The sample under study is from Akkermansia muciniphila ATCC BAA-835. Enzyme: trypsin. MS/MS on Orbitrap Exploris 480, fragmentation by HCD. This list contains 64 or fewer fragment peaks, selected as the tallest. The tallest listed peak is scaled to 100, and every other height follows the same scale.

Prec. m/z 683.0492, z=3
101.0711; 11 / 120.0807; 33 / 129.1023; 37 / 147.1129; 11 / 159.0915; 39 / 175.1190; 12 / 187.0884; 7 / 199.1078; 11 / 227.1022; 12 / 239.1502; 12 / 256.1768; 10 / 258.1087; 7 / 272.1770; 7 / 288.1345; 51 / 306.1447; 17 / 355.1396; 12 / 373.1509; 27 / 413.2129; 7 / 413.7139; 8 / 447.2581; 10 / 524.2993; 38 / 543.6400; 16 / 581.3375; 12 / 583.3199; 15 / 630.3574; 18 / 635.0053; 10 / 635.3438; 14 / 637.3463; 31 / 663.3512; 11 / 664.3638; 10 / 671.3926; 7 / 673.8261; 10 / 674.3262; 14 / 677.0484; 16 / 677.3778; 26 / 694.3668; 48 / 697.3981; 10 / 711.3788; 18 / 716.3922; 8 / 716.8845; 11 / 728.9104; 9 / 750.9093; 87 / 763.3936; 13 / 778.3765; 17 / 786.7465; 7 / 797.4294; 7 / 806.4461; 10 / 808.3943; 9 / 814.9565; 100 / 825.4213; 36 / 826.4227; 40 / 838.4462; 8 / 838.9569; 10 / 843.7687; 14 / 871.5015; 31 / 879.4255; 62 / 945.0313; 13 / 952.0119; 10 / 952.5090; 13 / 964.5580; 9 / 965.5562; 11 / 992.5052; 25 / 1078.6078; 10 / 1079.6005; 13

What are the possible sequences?
1. GTFIKLNPEKRPGCFLAR (confidence 0.99)

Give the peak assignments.
- imm(F), 120.08
- y1, 175.12
- int PE-CO, 199.11
- int PE, 227.10
- b3-H2O, 288.13
- b3, 306.14
- y9++, 524.30
- y15+++, 581.34
- y16+++, 630.36
- y11++, 637.35
- parent-H2O+++, 677.05
- parent-NH3+++, 677.38
- y12++, 694.37
- y13++, 750.91
- y7, 763.39
- y14-NH3++, 806.45
- y14++, 814.96
- b8, 871.50
- y16++, 945.03